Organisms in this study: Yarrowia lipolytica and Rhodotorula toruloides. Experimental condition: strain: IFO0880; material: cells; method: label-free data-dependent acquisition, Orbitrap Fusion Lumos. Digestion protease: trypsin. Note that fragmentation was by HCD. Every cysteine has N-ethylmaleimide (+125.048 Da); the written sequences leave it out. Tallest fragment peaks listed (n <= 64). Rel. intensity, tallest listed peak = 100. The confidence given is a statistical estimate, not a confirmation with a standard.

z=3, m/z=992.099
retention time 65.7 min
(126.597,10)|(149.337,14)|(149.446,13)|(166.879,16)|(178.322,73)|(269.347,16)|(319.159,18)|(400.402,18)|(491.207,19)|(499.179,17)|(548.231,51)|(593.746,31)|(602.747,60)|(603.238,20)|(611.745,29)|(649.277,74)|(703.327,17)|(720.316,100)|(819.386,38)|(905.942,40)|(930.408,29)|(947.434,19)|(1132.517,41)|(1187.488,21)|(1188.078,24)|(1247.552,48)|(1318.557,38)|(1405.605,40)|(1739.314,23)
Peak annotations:
319.159  y3 +DGK
491.207  y5 +GD
548.231  y6 +G
649.277  y7 +T
720.316  y8 +A
819.386  y9 +V
947.434  y10 +Q
1132.517  y12 +GQ
1247.552  y13 +D
1405.605  y15 +SA
611.745  b10(2+)
930.408  y10-NH3
602.747  b10-H2O(2+)
603.238  b10-NH3(2+)
1318.557  b11-NH3
Matches:
* QQGHYFDMNTLSFSADGQQVATGGDDGK, very likely, 90%
Mods: none; Formula: C125H184N36O47S; Matched intensity: 65%; Bonds covered: 11 of 27; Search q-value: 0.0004; Order not shown by the fragments: Q1-T10, L11-F13, S14-A15, G17-Q18, G24-D25, D26-K28